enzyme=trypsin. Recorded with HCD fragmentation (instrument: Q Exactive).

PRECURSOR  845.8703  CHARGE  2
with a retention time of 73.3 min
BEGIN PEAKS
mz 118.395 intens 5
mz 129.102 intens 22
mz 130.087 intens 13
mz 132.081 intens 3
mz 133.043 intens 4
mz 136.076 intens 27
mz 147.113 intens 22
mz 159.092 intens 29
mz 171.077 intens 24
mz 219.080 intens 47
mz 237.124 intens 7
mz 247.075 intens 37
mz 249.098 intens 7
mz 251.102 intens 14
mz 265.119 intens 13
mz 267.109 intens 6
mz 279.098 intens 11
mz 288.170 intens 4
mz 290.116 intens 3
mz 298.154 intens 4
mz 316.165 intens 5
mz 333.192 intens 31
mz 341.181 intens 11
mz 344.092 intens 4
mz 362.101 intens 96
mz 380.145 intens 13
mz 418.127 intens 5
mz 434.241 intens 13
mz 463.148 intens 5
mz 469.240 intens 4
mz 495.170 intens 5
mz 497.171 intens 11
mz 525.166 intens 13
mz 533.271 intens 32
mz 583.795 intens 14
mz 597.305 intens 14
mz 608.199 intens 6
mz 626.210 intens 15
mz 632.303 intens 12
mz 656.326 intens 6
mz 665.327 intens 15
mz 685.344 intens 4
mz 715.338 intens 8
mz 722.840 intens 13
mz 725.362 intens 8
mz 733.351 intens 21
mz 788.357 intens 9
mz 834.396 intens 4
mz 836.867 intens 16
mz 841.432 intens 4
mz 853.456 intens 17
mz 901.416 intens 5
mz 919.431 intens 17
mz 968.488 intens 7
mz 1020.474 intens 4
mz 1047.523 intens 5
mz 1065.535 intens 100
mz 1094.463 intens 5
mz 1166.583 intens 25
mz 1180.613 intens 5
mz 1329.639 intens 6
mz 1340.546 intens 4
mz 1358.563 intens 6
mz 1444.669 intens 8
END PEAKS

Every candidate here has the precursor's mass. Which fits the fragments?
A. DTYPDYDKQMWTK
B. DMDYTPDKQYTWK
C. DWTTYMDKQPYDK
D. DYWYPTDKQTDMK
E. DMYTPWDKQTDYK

Option: B; peptide: DMDYTPDKQYTWK. Ion matches (b and y): 4 for A, 21 for B, 2 for C, 3 for D and 5 for E.

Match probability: 99%
Assigned peaks:
| m/z | ion |
|---|---|
| 129.102 | y1-H2O+ |
| 130.087 | y1-NH3+ |
| 136.076 | Y immonium |
| 147.113 | y1+ |
| 159.092 | W immonium |
| 219.080 | a2+ |
| 237.124 | int(YT-CO) |
| 247.075 | b2+ |
| 251.102 | int(DY-CO) |
| 265.119 | int(YT) |
| 279.098 | int(DY) |
| 316.165 | y2-NH3+ |
| 333.192 | y2+ |
| 341.181 | int(PDK) |
| 344.092 | b3-H2O+ |
| 362.101 | b3+ |
| 380.145 | int(DYT) |
| 434.241 | y3+ |
| 469.240 | int(PDKQ) |
| 497.171 | a4+ |
| 525.166 | b4+ |
| 533.271 | y8++ |
| 583.795 | y9++ |
| 597.305 | y4+ |
| 608.199 | b5-H2O+ |
| 626.210 | b5+ |
| 632.303 | int(PDKQY) |
| 656.326 | y10-H2O++ |
| 665.327 | y10++ |
| 722.840 | y11++ |
| 725.362 | y5+ |
| 733.351 | int(PDKQYT) |
| 788.357 | y12++ |
| 836.867 | precursor-H2O++ |
| 853.456 | y6+ |
| 968.488 | y7+ |
| 1047.523 | y8-H2O+ |
| 1065.535 | y8+ |
| 1166.583 | y9+ |
| 1329.639 | y10+ |
| 1340.546 | b11-H2O+ |
| 1358.563 | b11+ |
| 1444.669 | y11+ |